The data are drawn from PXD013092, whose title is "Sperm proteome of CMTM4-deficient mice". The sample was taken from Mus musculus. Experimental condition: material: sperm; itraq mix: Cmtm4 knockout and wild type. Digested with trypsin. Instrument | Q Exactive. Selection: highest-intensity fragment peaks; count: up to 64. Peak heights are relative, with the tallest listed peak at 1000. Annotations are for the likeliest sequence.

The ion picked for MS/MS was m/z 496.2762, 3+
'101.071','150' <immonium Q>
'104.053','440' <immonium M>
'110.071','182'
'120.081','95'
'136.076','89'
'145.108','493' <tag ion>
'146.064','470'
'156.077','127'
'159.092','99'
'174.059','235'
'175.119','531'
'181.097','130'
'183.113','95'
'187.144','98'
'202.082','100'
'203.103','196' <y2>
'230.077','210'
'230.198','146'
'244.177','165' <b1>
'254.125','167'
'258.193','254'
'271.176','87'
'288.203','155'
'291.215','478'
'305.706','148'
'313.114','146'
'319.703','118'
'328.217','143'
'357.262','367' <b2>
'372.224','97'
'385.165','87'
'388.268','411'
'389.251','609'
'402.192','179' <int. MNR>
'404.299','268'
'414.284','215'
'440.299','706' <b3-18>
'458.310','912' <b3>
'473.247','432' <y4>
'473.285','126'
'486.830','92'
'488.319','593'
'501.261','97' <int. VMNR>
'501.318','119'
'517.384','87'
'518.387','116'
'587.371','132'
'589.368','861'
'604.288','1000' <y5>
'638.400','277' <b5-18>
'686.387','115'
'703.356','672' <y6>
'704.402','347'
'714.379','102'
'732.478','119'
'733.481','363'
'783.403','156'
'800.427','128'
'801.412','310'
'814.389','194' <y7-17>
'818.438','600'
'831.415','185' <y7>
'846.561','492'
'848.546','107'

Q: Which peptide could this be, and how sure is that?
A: {"[+144.1021]-VLTPTQVMNRPS": "99%"}

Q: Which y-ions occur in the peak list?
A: y2, y4, y5, y6 and y7.

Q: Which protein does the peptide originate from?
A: Phosphatidylethanolamine-binding protein 1 (Pebp1, P70296), residues 40 to 51.

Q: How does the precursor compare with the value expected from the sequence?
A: The error is -1.9 ppm relative to the theoretical m/z of 496.2771.